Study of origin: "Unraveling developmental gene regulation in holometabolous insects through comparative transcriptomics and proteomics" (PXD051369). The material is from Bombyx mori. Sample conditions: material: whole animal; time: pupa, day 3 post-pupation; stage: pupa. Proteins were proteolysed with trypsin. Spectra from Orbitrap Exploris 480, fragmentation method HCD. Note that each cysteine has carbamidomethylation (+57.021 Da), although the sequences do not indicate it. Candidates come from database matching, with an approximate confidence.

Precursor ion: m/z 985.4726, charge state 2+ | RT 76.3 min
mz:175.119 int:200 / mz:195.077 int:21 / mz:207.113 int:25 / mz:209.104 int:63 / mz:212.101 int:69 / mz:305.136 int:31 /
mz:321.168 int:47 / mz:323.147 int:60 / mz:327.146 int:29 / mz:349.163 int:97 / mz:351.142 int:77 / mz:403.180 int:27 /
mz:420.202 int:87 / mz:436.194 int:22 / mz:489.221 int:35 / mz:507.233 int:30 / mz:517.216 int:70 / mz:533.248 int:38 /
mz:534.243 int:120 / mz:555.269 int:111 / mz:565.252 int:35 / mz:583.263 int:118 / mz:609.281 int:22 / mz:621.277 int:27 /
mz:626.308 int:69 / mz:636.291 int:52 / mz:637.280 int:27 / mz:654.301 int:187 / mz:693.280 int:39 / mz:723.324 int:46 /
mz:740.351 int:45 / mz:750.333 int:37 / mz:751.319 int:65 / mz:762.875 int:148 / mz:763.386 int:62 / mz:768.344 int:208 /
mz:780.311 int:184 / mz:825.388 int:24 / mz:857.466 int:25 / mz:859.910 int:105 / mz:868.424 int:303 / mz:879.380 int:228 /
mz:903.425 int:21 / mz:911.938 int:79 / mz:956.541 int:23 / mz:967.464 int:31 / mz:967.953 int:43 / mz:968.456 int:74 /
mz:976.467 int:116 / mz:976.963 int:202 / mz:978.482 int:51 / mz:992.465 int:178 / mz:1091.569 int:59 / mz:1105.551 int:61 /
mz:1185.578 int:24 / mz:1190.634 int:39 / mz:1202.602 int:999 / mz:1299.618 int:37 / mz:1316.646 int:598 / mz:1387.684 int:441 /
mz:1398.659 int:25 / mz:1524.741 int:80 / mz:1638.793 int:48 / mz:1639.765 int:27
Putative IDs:
* FSPNHANPIIVSCGWDR	0.99
Formula: C87H128N26O25S | Calculated mass: 1968.9265 Da | Precursor error: +2.1 ppm | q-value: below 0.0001 | Precursor neutral mass: 1968.931 Da | Residues the ladder does not order: G14-D16
Assigned peaks:
| m/z | ion |
|---|---|
| 1202.602 | y10+ |
| 1316.646 | y11+ |
| 1387.684 | y12+ |
| 868.424 | y15++ |
| 879.380 | y7+ |
| 768.344 | b7+ |
| 976.963 | precursor-NH3++ |
| 175.119 | y1+ |
| 654.301 | b6+ |
| 780.311 | y6+ |
| 992.465 | y8+ |
| 762.875 | y13++ |
| 534.243 | internal-PNHAN |
| 583.263 | b5+ |
| 976.467 | precursor-H2O++ |
| 555.269 | a5+ |
| 859.910 | y15-NH3++ |
| 349.163 | internal-PNH |
| 420.202 | internal-PNHA |
| 1524.741 | y13+ |
| 911.938 | y16++ |
| 626.308 | a6+ |
| 212.101 | internal-PN |
| 751.319 | b7-NH3+ |
| 209.104 | internal-HA |
| 1105.551 | y9+ |
| 323.147 | internal-NHA |
| 1091.569 | b10+ |
| 636.291 | b6-H2O+ |
| 978.482 | b9+ |
| 1638.793 | y14+ |
| 740.351 | a7+ |
| 693.280 | y5+ |
| 1190.634 | b11+ |
| 533.248 | y4+ |
| 750.333 | b7-H2O+ |
| 1299.618 | y11-NH3+ |
| 565.252 | b5-H2O+ |
| 637.280 | b6-NH3+ |
| 207.113 | a2+ |
| 1185.578 | y10-NH3+ |
| 436.194 | internal-SPNH |
| 903.425 | y16-NH3++ |